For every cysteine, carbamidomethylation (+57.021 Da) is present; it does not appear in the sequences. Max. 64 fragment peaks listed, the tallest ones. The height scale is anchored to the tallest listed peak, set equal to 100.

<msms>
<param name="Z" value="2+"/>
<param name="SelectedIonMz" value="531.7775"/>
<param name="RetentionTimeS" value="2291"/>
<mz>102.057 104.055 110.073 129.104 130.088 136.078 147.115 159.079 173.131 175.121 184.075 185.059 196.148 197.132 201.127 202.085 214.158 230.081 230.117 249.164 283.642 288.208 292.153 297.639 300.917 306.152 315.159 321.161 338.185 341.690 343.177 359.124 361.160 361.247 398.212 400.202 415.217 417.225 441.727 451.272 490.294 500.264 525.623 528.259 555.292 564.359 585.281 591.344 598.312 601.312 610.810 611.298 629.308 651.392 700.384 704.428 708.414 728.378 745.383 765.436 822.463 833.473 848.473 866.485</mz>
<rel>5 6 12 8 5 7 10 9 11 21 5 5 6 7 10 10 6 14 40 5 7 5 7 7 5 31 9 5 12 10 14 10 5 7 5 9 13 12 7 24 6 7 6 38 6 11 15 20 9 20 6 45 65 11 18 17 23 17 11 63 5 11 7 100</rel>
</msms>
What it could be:
- NDELTETLK | probable, 90%
Mods: none
Elemental formula: C44H75N11O19
Error: +15.4 ppm
Backbone bonds with an ion: 6 of 8
Taxon: Carnobacterium maltaromaticum
Measured neutral mass: 1061.540 Da
Peak assignments: 102.057 = imm E, 129.104 = y1-H2O, 130.088 = y1-NH3, 147.115 = y1, 202.085 = a2, 230.081 = b2, 359.124 = b3, 361.247 = y3, 490.294 = y4, 591.344 = y5, 704.428 = y6, 833.473 = y7
Probable co-eluting peptide: RADGQTVTGGSILYR [z=3] - 175.121 = y1, 338.185 = y2, 343.177 = b3, 400.202 = b4, 451.272 = y3, 528.259 = b5, 564.359 = y4, 629.308 = b6, 651.392 = y5, 708.414 = y6, 728.378 = b7, 765.436 = y7, 866.485 = y8

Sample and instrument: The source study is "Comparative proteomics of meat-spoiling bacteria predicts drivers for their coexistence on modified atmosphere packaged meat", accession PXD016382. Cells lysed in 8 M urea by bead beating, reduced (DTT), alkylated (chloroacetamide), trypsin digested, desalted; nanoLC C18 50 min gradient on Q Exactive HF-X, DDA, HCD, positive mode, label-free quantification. The protease here was trypsin. Run on Q Exactive HF-X, fragmented with HCD.